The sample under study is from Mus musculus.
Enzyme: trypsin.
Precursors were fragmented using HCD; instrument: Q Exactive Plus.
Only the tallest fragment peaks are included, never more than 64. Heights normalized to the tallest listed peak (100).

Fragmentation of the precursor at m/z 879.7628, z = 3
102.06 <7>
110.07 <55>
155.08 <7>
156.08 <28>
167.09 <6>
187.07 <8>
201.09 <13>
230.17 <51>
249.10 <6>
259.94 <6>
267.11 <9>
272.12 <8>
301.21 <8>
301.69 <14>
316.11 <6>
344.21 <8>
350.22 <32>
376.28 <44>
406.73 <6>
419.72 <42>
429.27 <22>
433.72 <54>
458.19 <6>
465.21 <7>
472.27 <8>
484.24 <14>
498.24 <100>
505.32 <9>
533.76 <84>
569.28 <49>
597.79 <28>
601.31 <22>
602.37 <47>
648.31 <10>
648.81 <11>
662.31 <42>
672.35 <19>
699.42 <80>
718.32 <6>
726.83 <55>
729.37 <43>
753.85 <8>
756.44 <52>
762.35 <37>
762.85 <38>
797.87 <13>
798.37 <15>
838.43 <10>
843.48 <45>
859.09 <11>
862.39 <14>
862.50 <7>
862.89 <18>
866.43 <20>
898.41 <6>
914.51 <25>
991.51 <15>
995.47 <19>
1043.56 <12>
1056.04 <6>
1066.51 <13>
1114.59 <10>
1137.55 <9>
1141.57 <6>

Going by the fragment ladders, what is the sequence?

For the precursor at m/z 879.7628 in charge state 3+, the neutral mass is 2636.267 Da.

We read the y series from the C-terminus, starting from water plus a proton (19.018):
y1 376.28: +357.26 = K(+229.16)
y2 505.32: +129.04 = E
y3 602.37: +97.05 = P
y4 699.42: +97.05 = P
y5 756.44: +57.02 = G
y6 843.48: +87.04 = S
y7 914.51: +71.03 = A
y8 1043.56: +129.05 = E
y9 1114.59: +71.03 = A
Remainder from the last y ion to MH+: 1522.68 = an unassigned stretch

b series, read from the N-terminus, beginning at a proton (1.007):
b1 344.21: +343.20 = N with the terminal +229.16
b2 472.27: +128.06 = Q
b3 601.31: +129.04 = E
b4 672.35: +71.04 = A
b5 729.37: +57.02 = G
b6 866.43: +137.06 = H
b7 995.47: +129.04 = E
b8 1066.51: +71.04 = A
b9 1137.55: +71.04 = A

From b 1137.55, y 1114.59 and the neutral mass: 386.14 = an unassigned stretch

Partial sequence: [+229.1629]-NQEAGHEAA[gap 386.14]AEASGPPEK[+229.1629].

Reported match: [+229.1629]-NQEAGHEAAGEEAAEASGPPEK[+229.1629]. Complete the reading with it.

GEEA accounts for the 386.14 gap (calc. 386.144).
Whole peptide: calculated 2636.272 Da, measured 2636.267.

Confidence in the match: high, 99%
Explained peaks: y1 = 376.28 | y2 = 505.32 | y3 = 602.37 | y3++ = 301.69 | y4 = 699.42 | y4++ = 350.22 | y5 = 756.44 | y6 = 843.48 | y7 = 914.51 | y8 = 1043.56 | y9 = 1114.59 | b1 = 344.21 | b2 = 472.27 | b3 = 601.31 | b4 = 672.35 | b5 = 729.37 | b6 = 866.43 | b6++ = 433.72 | b7 = 995.47 | b7++ = 498.24 | b8 = 1066.51 | b8++ = 533.76 | b9 = 1137.55 | b9++ = 569.28 | b10++ = 597.79 | b11++ = 662.31 | b12++ = 726.83 | b13++ = 762.35 | b14++ = 797.87 | b15++ = 862.39 | b12-NH3++ = 718.32 | a6 = 838.43 | internal-GP = 155.08 | internal-GE = 187.07 | internal-EA = 201.09 | internal-HE-H2O = 249.10 | internal-HE = 267.11 | internal-EAA = 272.12 | internal-GEE = 316.11 | imm(E) = 102.06 | imm(H) = 110.07 | cleaved tag = 230.17 | b13++ isotope = 762.85 | b14++ isotope = 798.37 | b15++ isotope = 862.89